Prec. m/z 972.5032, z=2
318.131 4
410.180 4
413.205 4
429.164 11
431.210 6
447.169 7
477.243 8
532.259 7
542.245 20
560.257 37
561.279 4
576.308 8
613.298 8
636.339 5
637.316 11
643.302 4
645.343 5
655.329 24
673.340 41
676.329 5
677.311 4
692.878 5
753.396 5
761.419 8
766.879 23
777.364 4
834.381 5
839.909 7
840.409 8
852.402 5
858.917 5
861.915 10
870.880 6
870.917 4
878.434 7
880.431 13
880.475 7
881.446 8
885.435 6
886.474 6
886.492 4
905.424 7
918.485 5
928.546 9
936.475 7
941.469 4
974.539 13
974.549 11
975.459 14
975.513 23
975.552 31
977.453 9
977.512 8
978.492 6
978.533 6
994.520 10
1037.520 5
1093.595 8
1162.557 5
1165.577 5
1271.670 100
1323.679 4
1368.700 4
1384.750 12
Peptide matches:
* ESTEILPQATNAIVTSNR, probability 0.90
Calculated monoisotopic mass: 1942.9960 Da; Precursor mass error: -2.1 ppm; Bond coverage: 7 of 17; Neutral mass: 1942.992 Da; Order taken from the database: E1-T3, P7-A9, T10-I13, T15-R18
Annotated peaks: y12 at 1271.670, b6 at 673.340, b5 at 560.257, b6-H2O at 655.329, y9 at 975.513, b5-H2O at 542.245, b8-H2O at 880.431, y13 at 1384.750, b4-H2O at 429.164, y4 at 477.243, y5 at 576.308, b4 at 447.169, a5 at 532.259, internal STEI at 431.210, y13 2+ at 692.878, y12 2+ at 636.339, a6 at 645.343, b13 at 1368.700, b3 at 318.131

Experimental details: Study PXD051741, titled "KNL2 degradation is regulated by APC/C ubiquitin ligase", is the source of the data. Derived from Arabidopsis thaliana. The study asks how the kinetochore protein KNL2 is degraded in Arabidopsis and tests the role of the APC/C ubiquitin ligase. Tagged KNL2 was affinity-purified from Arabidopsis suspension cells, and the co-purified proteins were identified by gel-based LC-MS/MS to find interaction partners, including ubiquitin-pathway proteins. Experimental condition: extract: IgG bead affinity purification, in-gel tryptic digest. Enzyme used for proteolysis: trypsin. Instrument used: maXis.